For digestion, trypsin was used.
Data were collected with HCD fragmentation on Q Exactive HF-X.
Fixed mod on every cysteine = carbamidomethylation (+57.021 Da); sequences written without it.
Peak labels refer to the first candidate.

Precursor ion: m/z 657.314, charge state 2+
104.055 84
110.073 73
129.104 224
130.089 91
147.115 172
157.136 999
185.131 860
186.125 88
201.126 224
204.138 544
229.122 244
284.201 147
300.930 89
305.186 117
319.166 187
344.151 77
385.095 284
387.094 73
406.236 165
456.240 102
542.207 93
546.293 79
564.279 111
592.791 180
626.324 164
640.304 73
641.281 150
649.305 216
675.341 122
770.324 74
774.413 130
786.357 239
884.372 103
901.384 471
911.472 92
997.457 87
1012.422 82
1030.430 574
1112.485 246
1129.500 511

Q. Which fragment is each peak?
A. 147.115 = y1; 305.186 = y3; 406.236 = y4; 626.324 = y6; 786.357 = y7; 901.384 = y8; 1030.430 = y9; 1129.500 = y10; 185.131 = b2; 284.201 = b3; 129.104 = y1-H2O; 130.089 = y1-NH3; 201.126 = y2-NH3; 1012.422 = y9-H2O; 157.136 = a2; 229.122 = int VE; 344.151 = int VED

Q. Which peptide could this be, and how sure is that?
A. AIVEDCGYTSAK
Confidence: secure, 99%

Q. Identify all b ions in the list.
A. b2 and b3.

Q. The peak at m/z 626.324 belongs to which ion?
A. The annotation at m/z 626.324 is y6, which stands for the last 6 residues (GYTSAK), charge 1+.

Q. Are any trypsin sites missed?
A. No missed sites.

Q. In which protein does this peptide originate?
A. Alpha/beta hydrolase (CNY62_04730, A0A1D2LPD7, Brochothrix thermosphacta), residues 189 to 200; the same sequence is also encoded elsewhere (other genes: 1).